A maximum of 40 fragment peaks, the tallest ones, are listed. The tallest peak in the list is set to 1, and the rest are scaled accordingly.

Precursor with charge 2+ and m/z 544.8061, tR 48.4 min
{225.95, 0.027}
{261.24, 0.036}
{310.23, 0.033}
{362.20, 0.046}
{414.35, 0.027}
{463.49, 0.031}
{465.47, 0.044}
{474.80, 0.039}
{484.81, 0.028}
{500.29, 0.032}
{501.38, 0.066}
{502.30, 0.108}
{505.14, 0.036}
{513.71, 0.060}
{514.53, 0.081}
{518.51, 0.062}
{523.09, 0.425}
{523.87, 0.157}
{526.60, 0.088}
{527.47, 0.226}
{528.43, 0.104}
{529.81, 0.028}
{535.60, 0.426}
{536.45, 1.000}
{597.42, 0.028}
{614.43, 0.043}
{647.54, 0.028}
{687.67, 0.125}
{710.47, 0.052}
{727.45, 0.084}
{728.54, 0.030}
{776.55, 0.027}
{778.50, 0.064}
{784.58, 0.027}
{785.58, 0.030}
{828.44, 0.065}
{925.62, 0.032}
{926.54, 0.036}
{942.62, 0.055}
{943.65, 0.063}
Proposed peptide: (+43.01)-RLETALTNK
Certainty: favoured, 75%
Runners-up: something unlisted (outside chance, 25%)
Fragment assignments:
{225.95, 0.027} [?]
{261.24, 0.036} [y2+]
{310.23, 0.033} [?]
{362.20, 0.046} [y3+]
{414.35, 0.027} [a3+]
{463.49, 0.031} [?]
{465.47, 0.044} [?]
{474.80, 0.039} [?]
{484.81, 0.028} [?]
{500.29, 0.032} [?]
{501.38, 0.066} [?]
{502.30, 0.108} [?]
{505.14, 0.036} [?]
{513.71, 0.060} [?]
{514.53, 0.081} [?]
{518.51, 0.062} [?]
{523.09, 0.425} [?]
{523.87, 0.157} [?]
{526.60, 0.088} [?]
{527.47, 0.226} [?]
{528.43, 0.104} [?]
{529.81, 0.028} [?]
{535.60, 0.426} [precursor-H2O++]
{536.45, 1.000} [?]
{597.42, 0.028} [b5-NH3+]
{614.43, 0.043} [b5+]
{647.54, 0.028} [y6+]
{687.67, 0.125} [?]
{710.47, 0.052} [b6-NH3+]
{727.45, 0.084} [b6+]
{728.54, 0.030} [b6+ isotope]
{776.55, 0.027} [y7+]
{778.50, 0.064} [?]
{784.58, 0.027} [?]
{785.58, 0.030} [?]
{828.44, 0.065} [b7+]
{925.62, 0.032} [b8-NH3+]
{926.54, 0.036} [?]
{942.62, 0.055} [b8+]
{943.65, 0.063} [?]

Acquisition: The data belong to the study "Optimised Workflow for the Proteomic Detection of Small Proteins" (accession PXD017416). Organism of origin: Bacillus subtilis subsp. subtilis str. 168. Recorded for this sample: strain: 168 trp+; material: cells; extract: Lys-C digest; method: LTQ Orbitrap Elite, CID. These are CID spectra. Fragments were measured at unit resolution, so match them within 0.5 m/z.